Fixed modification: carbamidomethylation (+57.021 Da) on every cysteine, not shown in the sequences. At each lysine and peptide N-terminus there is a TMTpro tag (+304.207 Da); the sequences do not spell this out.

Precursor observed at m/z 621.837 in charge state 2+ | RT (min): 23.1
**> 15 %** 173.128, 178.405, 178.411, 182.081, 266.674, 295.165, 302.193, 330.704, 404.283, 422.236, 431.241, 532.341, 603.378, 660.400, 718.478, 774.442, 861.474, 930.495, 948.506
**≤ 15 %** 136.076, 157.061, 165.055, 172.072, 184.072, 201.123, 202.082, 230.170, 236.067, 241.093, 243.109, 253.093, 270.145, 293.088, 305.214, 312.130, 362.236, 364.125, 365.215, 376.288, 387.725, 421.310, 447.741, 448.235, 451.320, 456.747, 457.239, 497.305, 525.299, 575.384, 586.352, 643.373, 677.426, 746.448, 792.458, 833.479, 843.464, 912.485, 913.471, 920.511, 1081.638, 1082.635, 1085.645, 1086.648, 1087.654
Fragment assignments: y1 at 182.081, y2 at 295.165, b1 at 404.283, b2 at 532.341, b3 at 603.378, b4 at 660.400, b5 at 774.442, b6 at 861.474, b7 at 948.506, b3-NH3 at 586.352, b4-NH3 at 643.373, b6-H2O at 843.464, b7-H2O at 930.495, a1 at 376.288, a3 at 575.384, a5 at 746.448, a6 at 833.479, a7 at 920.511, int(GN) at 172.072, int(SL-CO) at 173.128, int(NS-H2O) at 184.072, int(SL) at 201.123, int(NS) at 202.082, int(AGN) at 243.109, Y immonium at 136.076, whole tag at 305.214
Peptide matches:
- VQAGNSSLY (0.99)
PTMs: only the fixed ones; Molecular formula: C48[13C]7H88N12[15N]2O18; Calculated monoisotopic mass: 1241.6577 Da; Cleavages seen: 8 of 8; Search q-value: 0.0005; Protein match: Phosphoserine aminotransferase (PSAT1, Q9Y617); Organism: Homo sapiens; Residues whose order the peaks leave open: none

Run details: Organism(s): Homo sapiens. The sample: strain: HCT116; material: cell lysate; extract: soluble fraction after 48-58 °C heat gradient; multiplexed treatments: water control, O-acetyl-ADP-ribose, ADP-ribose, nicotinamide, NAD, AMP (1 mM each). Protein cleavage by trypsin. Acquisition: HCD on Orbitrap Fusion Lumos.